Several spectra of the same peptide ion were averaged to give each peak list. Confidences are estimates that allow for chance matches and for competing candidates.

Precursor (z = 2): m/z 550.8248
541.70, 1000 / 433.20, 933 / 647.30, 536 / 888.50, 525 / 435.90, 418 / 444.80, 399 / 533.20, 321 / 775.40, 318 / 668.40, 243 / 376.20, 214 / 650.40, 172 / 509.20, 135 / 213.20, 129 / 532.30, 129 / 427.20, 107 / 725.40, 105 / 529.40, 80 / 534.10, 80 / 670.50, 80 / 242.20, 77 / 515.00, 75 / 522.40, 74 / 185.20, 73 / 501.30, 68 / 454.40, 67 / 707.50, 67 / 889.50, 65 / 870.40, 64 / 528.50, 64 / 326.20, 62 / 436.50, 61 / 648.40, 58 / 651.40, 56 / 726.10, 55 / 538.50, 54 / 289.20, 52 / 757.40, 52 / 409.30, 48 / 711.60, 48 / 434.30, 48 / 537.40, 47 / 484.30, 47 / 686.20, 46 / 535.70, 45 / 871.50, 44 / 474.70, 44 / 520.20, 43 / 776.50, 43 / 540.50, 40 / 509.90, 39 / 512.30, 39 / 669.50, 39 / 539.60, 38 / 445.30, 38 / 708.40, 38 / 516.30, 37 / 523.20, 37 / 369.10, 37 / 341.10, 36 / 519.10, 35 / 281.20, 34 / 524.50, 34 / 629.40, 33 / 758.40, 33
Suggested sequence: LVLQTIGSNR (confidence 0.99)
Molecular formula: C47H85N15O15
Bond coverage: 6 of 9
Protein match: U3 small nucleolar RNA-associated protein 10 (utp10, O60179)
Protein positions: 965-974
Organism: Schizosaccharomyces pombe
Fragment matches: y2 (289.20); y3 (376.20); y4 (433.20); y6 (647.30); y7 (775.40); y8 (888.50); y8++ (444.80); b2 (213.20); b3 (326.20); b4 (454.40); b6 (668.40); b7 (725.40); y6-H2O (629.40); y7-H2O (757.40); y8-H2O (870.40); y8-H2O++ (435.90); b5-H2O (537.40); b6-H2O (650.40); b7-H2O (707.50); a2 (185.20); precursor-H2O++ (541.70); y4 iso1 (434.30); y6 iso1 (648.40); b6 iso1 (669.50); y7 iso1 (776.50); y8 iso1 (889.50)

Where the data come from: Organism of origin: Schizosaccharomyces pombe. The data were collected using CID fragmentation. Expect fragment mass errors of up to 0.5 m/z.